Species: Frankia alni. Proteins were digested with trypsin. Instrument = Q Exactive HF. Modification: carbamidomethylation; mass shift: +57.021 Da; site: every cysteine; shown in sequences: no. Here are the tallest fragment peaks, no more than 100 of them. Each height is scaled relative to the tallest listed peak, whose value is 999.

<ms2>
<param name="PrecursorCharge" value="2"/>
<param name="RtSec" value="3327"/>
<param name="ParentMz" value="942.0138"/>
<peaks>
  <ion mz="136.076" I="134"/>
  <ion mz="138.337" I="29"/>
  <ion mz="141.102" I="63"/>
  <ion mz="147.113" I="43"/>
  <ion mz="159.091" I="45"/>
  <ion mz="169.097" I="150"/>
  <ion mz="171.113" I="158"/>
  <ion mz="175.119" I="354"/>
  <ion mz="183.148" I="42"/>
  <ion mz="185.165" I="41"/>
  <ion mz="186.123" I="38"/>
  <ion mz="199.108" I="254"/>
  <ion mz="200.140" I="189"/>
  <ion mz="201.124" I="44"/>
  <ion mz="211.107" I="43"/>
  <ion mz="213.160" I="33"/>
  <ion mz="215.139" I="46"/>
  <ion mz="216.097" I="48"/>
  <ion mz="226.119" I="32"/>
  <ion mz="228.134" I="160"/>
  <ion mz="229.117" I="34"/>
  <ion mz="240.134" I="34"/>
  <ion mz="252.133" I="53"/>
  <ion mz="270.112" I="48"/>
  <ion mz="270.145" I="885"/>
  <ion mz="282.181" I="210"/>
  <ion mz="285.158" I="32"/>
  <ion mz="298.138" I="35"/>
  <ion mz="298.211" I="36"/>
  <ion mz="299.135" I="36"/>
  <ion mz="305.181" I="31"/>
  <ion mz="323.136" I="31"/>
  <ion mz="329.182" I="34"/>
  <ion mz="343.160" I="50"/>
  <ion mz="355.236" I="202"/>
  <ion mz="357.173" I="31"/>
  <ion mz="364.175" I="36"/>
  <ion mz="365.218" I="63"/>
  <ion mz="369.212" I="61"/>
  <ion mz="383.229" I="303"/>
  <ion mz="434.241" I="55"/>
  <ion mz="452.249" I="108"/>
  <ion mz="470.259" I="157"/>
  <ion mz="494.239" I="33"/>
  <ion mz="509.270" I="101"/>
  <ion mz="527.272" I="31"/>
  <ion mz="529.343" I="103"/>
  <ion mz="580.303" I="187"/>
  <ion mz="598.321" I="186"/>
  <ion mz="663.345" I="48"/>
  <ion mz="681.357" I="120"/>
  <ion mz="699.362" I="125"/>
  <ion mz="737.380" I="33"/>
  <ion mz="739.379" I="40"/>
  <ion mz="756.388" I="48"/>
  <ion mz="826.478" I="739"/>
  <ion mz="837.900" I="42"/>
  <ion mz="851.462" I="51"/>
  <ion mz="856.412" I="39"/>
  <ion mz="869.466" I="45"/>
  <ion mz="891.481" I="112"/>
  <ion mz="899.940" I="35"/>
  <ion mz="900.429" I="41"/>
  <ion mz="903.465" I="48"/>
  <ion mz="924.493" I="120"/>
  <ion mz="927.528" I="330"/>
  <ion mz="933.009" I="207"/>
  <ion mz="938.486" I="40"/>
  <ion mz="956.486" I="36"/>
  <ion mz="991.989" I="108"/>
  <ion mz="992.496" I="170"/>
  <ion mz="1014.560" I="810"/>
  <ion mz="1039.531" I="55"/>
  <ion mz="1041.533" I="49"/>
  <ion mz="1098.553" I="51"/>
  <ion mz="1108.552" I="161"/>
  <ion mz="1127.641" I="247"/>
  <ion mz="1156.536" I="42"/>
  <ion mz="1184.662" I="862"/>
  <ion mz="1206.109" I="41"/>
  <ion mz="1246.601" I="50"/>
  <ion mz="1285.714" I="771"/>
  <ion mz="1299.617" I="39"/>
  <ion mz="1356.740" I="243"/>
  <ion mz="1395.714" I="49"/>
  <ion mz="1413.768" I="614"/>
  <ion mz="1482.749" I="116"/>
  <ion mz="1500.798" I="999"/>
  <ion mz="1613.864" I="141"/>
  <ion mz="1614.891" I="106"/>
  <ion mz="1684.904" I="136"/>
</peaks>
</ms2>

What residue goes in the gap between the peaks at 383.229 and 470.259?
Spacing 87.030 -> serine (S), residue mass 87.032.

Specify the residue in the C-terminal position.
Arginine, written R.

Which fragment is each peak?
  1500.798 y15
  270.145 b3
  1184.662 y11
  1014.560 y9
  1285.714 y12
  826.478 y7
  1413.768 y14
  175.119 y1
  927.528 y8
  383.229 b4
  199.108 b2
  1127.641 y10
  1356.740 y13
  282.181 internal PAL
  933.009 parent-H2O 2+
  355.236 a4
  580.303 b7-H2O
  598.321 b7
  171.113 a2
  470.259 b5
  169.097 internal PA
  1613.864 y16
  1684.904 y17
  699.362 b8
  681.357 b8-H2O
  1482.749 b16
  891.481 y18 2+
  452.249 b5-H2O
  529.343 y4
  509.270 b6-H2O
  365.218 b4-H2O
  141.102 internal PA-CO
  369.212 internal PALS
  1039.531 b12-H2O
  252.133 b3-H2O
  851.462 b10-H2O
  216.097 internal SGA
  756.388 b9
  869.466 b10
  201.124 internal LS
  938.486 b11-H2O
  956.486 b11
  298.138 internal PAE
  329.182 internal ALSG
  527.272 b6

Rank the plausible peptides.
TPALSGATGLSTPAEQLLR
Posterior probability: 99%

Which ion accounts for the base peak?
At m/z 1500.798: y15, corresponding to the last 15 residues (SGATGLSTPAEQLLR), charge 1+.